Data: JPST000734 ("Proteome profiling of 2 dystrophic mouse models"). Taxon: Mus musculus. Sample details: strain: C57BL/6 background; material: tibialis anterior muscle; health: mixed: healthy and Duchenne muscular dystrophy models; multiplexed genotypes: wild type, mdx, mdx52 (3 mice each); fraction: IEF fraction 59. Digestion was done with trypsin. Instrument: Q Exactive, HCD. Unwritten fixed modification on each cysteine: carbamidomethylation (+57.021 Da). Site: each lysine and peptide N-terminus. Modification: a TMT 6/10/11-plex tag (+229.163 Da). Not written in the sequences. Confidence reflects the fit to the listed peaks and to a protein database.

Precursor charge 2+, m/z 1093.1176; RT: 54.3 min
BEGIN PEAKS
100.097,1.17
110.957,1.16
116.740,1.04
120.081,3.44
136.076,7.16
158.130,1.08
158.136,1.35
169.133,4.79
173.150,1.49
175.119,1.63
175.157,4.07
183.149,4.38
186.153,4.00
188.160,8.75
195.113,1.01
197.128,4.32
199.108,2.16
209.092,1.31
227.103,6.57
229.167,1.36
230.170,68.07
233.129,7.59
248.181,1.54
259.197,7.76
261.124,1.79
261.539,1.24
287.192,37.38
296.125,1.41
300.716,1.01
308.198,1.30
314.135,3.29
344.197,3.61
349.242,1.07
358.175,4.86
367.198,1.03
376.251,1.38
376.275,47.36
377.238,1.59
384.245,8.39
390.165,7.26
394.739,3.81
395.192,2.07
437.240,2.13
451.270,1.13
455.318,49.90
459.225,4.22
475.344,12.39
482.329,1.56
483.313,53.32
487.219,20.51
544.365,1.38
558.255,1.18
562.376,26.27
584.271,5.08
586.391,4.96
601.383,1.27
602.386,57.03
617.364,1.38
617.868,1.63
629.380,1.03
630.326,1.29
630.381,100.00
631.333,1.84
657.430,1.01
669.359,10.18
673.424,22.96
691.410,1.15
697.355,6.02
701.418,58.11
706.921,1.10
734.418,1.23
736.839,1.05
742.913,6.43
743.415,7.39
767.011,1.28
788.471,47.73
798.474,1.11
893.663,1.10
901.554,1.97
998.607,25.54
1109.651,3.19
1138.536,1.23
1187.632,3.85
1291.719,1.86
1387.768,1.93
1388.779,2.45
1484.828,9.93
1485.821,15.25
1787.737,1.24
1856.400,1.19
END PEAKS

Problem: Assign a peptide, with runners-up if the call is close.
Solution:
1. GPVFAPPYEPLPESVK | 99%

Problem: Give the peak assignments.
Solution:
120.081	imm F
136.076	imm Y
169.133	int. PV-CO
195.113	int. PP
197.128	int. PV
199.108	int. EP-CO
209.092	int. EP-H2O
227.103	int. EP
230.170	cleaved tag
233.129	int. PY-CO
259.197	a1
261.124	int. PY
287.192	b1
296.125	int. PES-H2O
308.198	int. PLP
314.135	int. PES
344.197	int. PVF
358.175	int. PPY
376.275	y1
384.245	b2
390.165	int. PYE
437.240	int. EPLP
455.318	a3
475.344	y2
483.313	b3
487.219	int. PPYE
544.365	y3-H2O
562.376	y3
584.271	int. PPYEP
602.386	a4
630.381	b4
673.424	a5
697.355	int. PPYEPL
701.418	b5
742.913	y11²⁺
743.415	y11²⁺ isotope
788.471	y5
798.474	b6
901.554	y6
998.607	y7
1187.632	b9
1387.768	y10
1388.779	y10 isotope
1484.828	y11
1485.821	y11 isotope

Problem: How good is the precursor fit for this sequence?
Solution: The m/z calculates to 1093.1191, so the error is -1.4 ppm.

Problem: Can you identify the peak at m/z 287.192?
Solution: The annotation at m/z 287.192 is b1, which stands for the first residue (G), charge 1+.

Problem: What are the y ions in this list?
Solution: y1, y2, y3, y5, y6, y7, y10 and y11.